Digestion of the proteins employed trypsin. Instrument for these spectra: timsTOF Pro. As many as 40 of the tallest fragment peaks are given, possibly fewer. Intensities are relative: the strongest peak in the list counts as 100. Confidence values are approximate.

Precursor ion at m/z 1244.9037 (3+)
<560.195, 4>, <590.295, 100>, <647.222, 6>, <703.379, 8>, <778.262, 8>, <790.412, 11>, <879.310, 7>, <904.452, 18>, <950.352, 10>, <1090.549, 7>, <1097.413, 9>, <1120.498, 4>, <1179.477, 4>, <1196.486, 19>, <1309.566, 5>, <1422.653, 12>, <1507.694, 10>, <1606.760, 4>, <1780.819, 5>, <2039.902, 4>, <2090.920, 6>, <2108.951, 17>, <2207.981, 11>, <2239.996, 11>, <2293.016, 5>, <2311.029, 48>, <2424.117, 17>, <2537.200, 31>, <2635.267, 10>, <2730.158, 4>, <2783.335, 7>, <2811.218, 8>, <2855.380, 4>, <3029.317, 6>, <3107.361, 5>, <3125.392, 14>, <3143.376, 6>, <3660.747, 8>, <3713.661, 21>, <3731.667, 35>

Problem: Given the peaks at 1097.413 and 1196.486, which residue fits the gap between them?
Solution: The residue mass of valine (V) is 99.068, which matches the gap of 99.073.

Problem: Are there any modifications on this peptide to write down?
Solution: Yes - carbamidomethylation on C23.

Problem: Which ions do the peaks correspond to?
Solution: 560.20 b6, 590.30 y6, 647.22 b7, 703.38 y7, 778.26 b8, 790.41 y8, 879.31 b9, 904.45 y9, 950.35 b10, 1090.55 y11, 1097.41 b11, 1120.50 y21²⁺, 1196.49 b12, 1309.57 b13, 1422.65 b14, 1507.69 y14, 1606.76 y15, 1780.82 y17, 2039.90 b20, 2090.92 y20-H2O, 2108.95 y20, 2207.98 b22-H2O, 2240.00 y21, 2293.02 y22-H2O, 2311.03 y22, 2424.12 y23, 2537.20 y24, 2730.16 b26, 2783.34 y26, 2811.22 b27-H2O, 3125.39 b30-H2O, 3143.38 b30

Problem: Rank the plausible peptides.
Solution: GSDNDASMTAFVLIAMQEASSVC[Carbamidomethyl]EQSVNSLPGSMAK 99%

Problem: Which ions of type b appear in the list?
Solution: b6, b7, b8, b9, b10, b11, b12, b13, b14, b20, b26 and b30.

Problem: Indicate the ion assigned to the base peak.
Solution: It is y6 at m/z 590.295: the last 6 residues (PGSMAK), charge 1+.